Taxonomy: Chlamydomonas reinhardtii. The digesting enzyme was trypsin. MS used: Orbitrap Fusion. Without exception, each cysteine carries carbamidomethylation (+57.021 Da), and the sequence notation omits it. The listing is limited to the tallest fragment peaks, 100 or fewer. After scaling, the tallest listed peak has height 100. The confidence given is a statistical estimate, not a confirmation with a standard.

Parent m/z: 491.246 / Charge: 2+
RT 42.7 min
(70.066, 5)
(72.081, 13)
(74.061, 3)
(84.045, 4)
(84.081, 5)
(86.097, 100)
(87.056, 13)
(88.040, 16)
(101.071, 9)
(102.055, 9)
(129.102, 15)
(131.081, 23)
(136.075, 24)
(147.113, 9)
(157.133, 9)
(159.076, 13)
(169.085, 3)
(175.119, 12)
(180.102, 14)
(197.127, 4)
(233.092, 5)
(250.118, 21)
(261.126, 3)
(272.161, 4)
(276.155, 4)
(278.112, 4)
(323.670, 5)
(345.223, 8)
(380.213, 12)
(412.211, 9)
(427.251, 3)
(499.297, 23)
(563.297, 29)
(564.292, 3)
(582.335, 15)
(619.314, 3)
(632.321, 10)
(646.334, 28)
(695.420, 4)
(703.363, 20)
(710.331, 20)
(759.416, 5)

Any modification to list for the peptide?
Yes. Mods: oxidation on M4 and oxidation on M6.

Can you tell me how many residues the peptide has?
The peptide is 9 residues long.

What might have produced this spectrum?
SAIM[+15.9949]AM[+15.9949]GLR (99%)

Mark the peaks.
  175.12 y1
  345.22 y3
  563.30 y5
  710.33 y6
  412.21 y7^2
  159.08 b2
  272.16 b3
  499.30 y5-CH4SO
  646.33 y6-CH4SO
  759.42 y7-CH4SO
  380.21 y7-CH4SO^2
  131.08 a2
  261.13 internal-IM[+15.9949]
  86.10 immonium L/I

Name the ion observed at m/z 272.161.
Assignment for m/z 272.161: b3, i.e. the first 3 residues (SAI), charge 1+.

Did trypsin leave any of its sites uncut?
No, none.

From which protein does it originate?
Uncharacterized protein (CHLRE_14g630847v5, A8IUU3), residues 282 to 290.